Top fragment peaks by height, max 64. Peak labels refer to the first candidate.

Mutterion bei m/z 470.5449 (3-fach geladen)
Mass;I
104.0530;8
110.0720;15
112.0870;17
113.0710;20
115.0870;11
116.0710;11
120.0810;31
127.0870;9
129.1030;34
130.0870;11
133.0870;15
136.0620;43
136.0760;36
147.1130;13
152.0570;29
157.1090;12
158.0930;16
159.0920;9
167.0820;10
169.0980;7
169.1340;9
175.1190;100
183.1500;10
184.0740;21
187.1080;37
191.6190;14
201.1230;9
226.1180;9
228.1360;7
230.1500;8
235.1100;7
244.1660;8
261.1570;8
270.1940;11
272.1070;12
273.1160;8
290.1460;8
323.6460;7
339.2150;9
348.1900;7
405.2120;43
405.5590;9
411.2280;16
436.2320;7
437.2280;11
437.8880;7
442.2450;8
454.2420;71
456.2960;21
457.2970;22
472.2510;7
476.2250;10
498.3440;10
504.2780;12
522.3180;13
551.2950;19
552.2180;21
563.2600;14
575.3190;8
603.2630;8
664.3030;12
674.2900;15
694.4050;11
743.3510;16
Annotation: imm. R-NH3 (112.09), b2-NH3 2+ (127.09), y1-H2O (157.11), y1-NH3 (158.09), imm. W (159.09), y1 (175.12), b2 (270.19), y2-NH3 (273.12), y2 (290.15), b3-H3PO4 (339.22), p-H3PO4 3+ (437.89), b4-H3PO4 (454.24), y3 (476.23), b5-H3PO4 (551.30), b4 (552.22), y4 (563.26), y5 (664.30), y6-H2O (743.35)
Call: RLS(ph)DPPTSWDR (confident)
Mods: phosphorylation on S3 | Formula: C57H89N18O22P | Monoisotopic mass: 1408.6136 Da | Matched intensity: 35% | Bond coverage: 7 of 10 | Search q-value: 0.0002 | Source protein: SH3 domain-containing protein (NCU03113, Q7SFY1) | Protein's organism: Neurospora crassa | Measured neutral mass: 1408.613 Da

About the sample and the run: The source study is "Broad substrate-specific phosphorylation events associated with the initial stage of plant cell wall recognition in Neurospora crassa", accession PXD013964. Sample from Neurospora crassa. Conditions of this sample: strain: FGSC 2489; genotype: wild type; medium: Vogel's salts, pre-grown on 2% sucrose; treatment: D-xylose; dose: 2 mM; time: 2 minute; extract: IMAC phosphopeptide enrichment. Cleavage enzyme: trypsin. The mass spectrometer was Q Exactive.